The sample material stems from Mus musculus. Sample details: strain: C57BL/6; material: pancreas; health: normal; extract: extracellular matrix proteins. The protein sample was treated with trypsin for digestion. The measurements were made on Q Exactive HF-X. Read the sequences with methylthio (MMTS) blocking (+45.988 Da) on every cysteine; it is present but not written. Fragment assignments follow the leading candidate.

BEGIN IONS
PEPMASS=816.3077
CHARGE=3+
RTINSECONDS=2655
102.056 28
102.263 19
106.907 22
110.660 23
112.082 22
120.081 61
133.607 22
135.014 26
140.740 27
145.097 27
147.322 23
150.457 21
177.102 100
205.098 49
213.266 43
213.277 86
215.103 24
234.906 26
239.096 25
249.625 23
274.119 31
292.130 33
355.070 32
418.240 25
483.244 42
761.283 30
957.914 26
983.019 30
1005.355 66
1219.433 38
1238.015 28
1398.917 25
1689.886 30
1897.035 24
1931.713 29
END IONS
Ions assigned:
102.056  Imm-E
120.081  Imm-F
177.102  a2+
205.098  b2+
274.119  b3-H2O+
292.130  b3+
483.244  y4+
761.283  y6+
1005.355  y8+
Top candidate: GFSLDQSGASCEDVDECEGNHR (confidence 90%)
Theoretical neutral mass: 2445.8930 Da | Error: +3.4 ppm | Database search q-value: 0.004 | Protein's organism: Mus musculus | Stretches of unproven order: G1-F2, L4-V14, D15-E16, C17-E18, G19-R22